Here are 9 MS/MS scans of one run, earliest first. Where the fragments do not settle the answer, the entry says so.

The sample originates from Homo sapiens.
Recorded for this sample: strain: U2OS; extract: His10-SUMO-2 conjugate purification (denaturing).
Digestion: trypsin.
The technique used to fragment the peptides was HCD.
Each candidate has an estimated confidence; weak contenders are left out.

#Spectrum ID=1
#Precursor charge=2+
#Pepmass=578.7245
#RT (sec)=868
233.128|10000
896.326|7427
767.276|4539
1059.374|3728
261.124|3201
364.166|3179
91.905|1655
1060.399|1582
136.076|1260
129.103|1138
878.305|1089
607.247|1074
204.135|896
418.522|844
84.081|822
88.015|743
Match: not identified

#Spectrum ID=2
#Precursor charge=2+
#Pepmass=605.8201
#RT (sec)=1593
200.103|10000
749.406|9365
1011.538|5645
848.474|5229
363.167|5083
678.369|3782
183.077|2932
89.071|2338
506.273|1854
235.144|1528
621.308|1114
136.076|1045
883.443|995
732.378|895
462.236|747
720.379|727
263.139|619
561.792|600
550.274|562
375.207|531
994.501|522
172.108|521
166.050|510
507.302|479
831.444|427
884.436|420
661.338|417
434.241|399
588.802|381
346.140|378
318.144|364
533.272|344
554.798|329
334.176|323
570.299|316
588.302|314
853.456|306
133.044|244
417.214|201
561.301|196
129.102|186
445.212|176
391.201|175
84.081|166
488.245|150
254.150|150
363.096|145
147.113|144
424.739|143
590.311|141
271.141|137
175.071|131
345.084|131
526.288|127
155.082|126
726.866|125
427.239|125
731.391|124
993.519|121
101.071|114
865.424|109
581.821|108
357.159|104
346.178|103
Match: AQYVAGNGFRK, probability 99%
Mods: none; Error: +0.2 ppm; Share of listed intensity explained: 82%
Annotated peaks: 84.081 imm. K-NH3 | 101.071 imm. Q | 129.102 y_1-H2O | 136.076 imm. Y | 147.113 y_1 | 172.108 a_2 | 183.077 b_2-NH3 | 200.103 b_2 | 235.144 int(YV-CO) | 263.139 int(YV) | 334.176 int(YVA) | 346.140 b_3-NH3 | 363.167 b_3 | 375.207 y_7^2 | 391.201 int(QYV) | 424.739 y_8^2 | 434.241 a_4 | 445.212 b_4-NH3 | 462.236 b_4 | 506.273 y_9^2 | 507.302 y_4 | 533.272 b_5 | 561.792 y_10-NH3^2 | 570.299 y_10^2 | 661.338 y_6-NH3 | 678.369 y_6 | 732.378 y_7-NH3 | 749.406 y_7 | 831.444 y_8-NH3 | 848.474 y_8 | 1011.538 y_9

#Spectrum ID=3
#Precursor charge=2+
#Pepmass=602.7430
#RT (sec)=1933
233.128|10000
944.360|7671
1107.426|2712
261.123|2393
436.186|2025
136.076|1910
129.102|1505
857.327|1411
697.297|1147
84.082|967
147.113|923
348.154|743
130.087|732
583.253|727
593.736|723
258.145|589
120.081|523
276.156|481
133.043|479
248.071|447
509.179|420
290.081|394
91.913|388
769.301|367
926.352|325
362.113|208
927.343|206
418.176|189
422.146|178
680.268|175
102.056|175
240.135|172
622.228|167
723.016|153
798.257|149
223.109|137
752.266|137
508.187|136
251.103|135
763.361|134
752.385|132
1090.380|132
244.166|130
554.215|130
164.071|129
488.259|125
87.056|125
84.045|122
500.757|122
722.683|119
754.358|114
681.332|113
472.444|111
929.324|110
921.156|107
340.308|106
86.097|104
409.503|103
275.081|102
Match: PYSC[+57.0215]NFC[+57.0215]EK, probability 99%
Mods: carbamidomethylation on C4 and carbamidomethylation on C7; Error: +2.1 ppm; Share of listed intensity explained: 94%
Annotated peaks: 84.045 imm. E-H2O | 84.082 imm. K-NH3 | 87.056 imm. N | 102.056 imm. E | 120.081 imm. F | 129.102 y_1-H2O | 130.087 y_1-NH3 | 133.043 imm. C(cam) | 136.076 imm. Y | 147.113 y_1 | 223.109 int(YS-CO) | 233.128 a_2 | 248.071 int(SC[+57.0215]) | 251.103 int(YS) | 258.145 y_2-H2O | 261.123 b_2 | 275.081 int(C[+57.0215]N) | 276.156 y_2 | 290.081 int(C[+57.0215]E) | 348.154 b_3 | 362.113 int(SC[+57.0215]N) | 418.176 y_3-H2O | 422.146 int(C[+57.0215]NF) | 436.186 y_3 | 508.187 b_4 | 509.179 int(SC[+57.0215]NF) | 554.215 y_8^2 | 583.253 y_4 | 593.736 parent-H2O^2 | 622.228 b_5 | 680.268 y_5-NH3 | 697.297 y_5 | 752.266 b_6-NH3 | 769.301 b_6 | 857.327 y_6 | 926.352 y_7-H2O | 929.324 b_7 | 944.360 y_7 | 1107.426 y_8

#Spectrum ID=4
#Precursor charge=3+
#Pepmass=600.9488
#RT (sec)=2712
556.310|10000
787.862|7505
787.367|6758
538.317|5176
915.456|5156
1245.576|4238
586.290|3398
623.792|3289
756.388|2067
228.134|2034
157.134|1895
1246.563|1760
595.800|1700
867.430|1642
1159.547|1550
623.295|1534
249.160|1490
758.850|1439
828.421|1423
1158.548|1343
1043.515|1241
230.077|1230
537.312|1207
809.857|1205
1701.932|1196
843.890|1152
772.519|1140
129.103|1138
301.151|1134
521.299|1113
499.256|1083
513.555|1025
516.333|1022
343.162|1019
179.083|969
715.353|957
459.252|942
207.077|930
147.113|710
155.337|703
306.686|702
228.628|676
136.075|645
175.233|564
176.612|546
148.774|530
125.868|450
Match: [+43.0058]-ALGGDVSDQSLESHSQK, probability 99%
Mods: carbamylation on the N-terminus; Error: -2.2 ppm; Share of listed intensity explained: 48%
Annotated peaks: 129.103 y_1-H2O | 147.113 y_1 | 228.134 b_2 | 230.077 int(GGD) | 343.162 int(LGGD) | 499.256 y_4 | 586.290 y_5 | 623.295 y_11^2 | 758.850 y_14^2 | 787.367 y_15^2 | 787.862 y_15^2 M+1 | 828.421 y_7 | 843.890 y_16^2 | 915.456 y_8 | 1043.515 y_9 | 1158.548 y_10 | 1159.547 y_10 M+1 | 1245.576 y_11

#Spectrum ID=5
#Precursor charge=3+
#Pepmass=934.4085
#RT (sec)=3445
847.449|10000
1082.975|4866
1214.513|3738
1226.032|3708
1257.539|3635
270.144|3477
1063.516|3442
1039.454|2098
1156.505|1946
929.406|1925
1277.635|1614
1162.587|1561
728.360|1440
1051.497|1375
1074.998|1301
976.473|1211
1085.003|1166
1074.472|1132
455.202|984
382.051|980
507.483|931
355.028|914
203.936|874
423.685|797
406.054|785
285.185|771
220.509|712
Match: TSVSDFSGYTNM[+15.9949]MSDVSEPC[+57.0215]STRVK, probability 50%; or TSVSDFSGYTNMM[+15.9949]SDVSEPC[+57.0215]STRVK, probability 35%
Annotated peaks under the best match: 270.144 b_3-H2O | 847.449 y_7 | 929.406 y_16^2 | 976.473 y_8 | 1039.454 y_18^2 | 1063.516 y_9 | 1074.472 y_19-NH3^2 | 1082.975 y_19^2 | 1156.505 y_20^2 | 1162.587 y_10 | 1257.539 y_22^2 | 1277.635 y_11

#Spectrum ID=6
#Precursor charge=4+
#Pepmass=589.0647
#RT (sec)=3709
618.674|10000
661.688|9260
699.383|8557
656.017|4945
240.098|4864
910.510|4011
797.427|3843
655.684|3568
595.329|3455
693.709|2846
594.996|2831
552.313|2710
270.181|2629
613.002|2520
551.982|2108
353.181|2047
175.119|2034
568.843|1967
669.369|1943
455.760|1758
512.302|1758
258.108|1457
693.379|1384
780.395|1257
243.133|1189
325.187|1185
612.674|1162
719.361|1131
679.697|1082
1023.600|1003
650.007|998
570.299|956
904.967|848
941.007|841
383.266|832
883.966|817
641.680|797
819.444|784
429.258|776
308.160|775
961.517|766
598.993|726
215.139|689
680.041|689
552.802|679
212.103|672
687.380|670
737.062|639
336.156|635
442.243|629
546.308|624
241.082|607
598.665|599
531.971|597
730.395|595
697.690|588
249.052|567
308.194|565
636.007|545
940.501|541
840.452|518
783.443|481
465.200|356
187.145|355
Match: EQLEAEAQALRQELERQRR, probability 90%
Mods: none; Error: +1.6 ppm; Share of listed intensity explained: 47%
Annotated peaks: 175.119 y_1 | 215.139 int(LE-CO) | 240.098 b_2-H2O | 241.082 b_2-NH3 | 243.133 int(LE) | 258.108 b_2 | 308.194 y_4^2 | 353.181 b_3-H2O | 429.258 y_6^2 | 551.982 y_13^3 | 552.313 y_13^3 M+1 | 594.996 y_14^3 | 595.329 y_14^3 M+1 | 618.674 y_15^3 | 661.688 y_16^3 | 699.383 y_17^3

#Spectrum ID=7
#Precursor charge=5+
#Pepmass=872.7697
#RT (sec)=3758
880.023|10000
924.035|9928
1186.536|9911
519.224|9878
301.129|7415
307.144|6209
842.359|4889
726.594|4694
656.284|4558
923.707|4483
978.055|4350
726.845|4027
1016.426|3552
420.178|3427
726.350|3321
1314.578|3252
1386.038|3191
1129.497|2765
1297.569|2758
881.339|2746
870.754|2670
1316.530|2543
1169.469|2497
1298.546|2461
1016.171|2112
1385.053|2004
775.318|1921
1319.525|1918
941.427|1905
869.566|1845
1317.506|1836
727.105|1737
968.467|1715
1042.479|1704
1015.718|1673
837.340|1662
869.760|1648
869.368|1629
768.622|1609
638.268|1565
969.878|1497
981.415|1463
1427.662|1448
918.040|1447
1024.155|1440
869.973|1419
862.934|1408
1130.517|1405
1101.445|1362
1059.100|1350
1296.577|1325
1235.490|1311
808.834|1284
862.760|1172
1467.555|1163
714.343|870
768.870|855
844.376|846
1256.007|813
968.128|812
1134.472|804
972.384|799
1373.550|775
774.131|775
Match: HYHPSC[+57.0215]ARC[+57.0215]SRC[+57.0215]NQMFTEGEEMYLQGSTVWHPDC[+57.0215]K with an M+1 precursor, probability 90%
Mods: carbamidomethylation on C6, carbamidomethylation on C9, carbamidomethylation on C12 and carbamidomethylation on C34; Share of listed intensity explained: 58%
Annotated peaks: 301.129 b_2 | 307.144 y_2 | 420.178 b_3-H2O | 519.224 y_4 | 638.268 y_5-H2O | 656.284 y_5 | 714.343 y_12^2 | 842.359 y_6 | 880.023 b_21^3 | 923.707 b_22^3 | 924.035 b_22^3 M+1 | 941.427 y_7 | 978.055 b_23^3 | 981.415 y_16-H2O^2 | 1042.479 y_8 | 1129.497 y_9 | 1169.469 b_9 | 1186.536 y_10 | 1296.577 y_11-H2O | 1297.569 y_11-NH3 | 1314.578 y_11 | 1319.525 b_21^2 | 1385.053 b_22^2 | 1427.662 y_12

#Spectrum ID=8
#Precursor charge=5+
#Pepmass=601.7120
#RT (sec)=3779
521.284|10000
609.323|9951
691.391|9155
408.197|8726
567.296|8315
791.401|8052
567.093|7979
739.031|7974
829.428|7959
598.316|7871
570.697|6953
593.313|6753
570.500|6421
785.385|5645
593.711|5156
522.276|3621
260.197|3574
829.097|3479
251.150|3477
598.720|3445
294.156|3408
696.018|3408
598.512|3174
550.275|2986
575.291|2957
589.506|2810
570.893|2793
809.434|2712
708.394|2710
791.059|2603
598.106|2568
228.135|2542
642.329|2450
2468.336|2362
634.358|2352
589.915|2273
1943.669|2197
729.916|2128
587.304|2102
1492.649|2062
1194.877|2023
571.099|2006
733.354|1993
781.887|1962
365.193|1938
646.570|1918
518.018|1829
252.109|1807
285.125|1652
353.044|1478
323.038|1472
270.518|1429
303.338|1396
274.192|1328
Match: [+43.0058]-LHNILGVETGGPGGRRAGESGHTVADYLK, probability 90%
Mods: carbamylation on the N-terminus; Error: -1.3 ppm; Share of listed intensity explained: 39%
Annotated peaks: 260.197 y_2 | 294.156 b_2 | 365.193 int(HNI) | 408.197 b_3 | 521.284 b_4 | 598.106 parent-H2O^5 | 598.316 parent-NH3^5 | 598.512 parent-NH3^5 M+1 | 609.323 y_5 | 634.358 b_5 | 691.391 b_6 | 696.018 y_21^3 | 708.394 y_6 | 739.031 y_22^3 | 791.059 y_24^3 | 809.434 y_7

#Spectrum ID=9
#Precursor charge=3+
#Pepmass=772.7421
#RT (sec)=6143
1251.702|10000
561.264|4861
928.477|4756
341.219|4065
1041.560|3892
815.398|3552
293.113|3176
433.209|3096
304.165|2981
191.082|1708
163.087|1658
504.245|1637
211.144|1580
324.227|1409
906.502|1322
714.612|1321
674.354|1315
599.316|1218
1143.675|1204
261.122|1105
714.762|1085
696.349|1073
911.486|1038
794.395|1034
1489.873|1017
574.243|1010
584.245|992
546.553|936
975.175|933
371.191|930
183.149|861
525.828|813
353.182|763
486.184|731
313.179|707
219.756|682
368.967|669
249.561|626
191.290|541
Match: [+43.0058]-FLEAGIYEVPIIITDSGNPPK, probability 99%
Mods: carbamylation on the N-terminus; Error: -0.2 ppm; Share of listed intensity explained: 73%
Annotated peaks: 163.087 a_1 | 183.149 int(PI-CO) | 191.082 b_1 | 211.144 int(PI) | 293.113 int(YE) | 304.165 b_2 | 324.227 int(PII) | 341.219 y_3 | 371.191 int(LEAG) | 433.209 b_3 | 504.245 b_4 | 561.264 b_5 | 599.316 y_6 | 674.354 b_6 | 815.398 y_8 | 928.477 y_9 | 1041.560 y_10 | 1251.702 y_12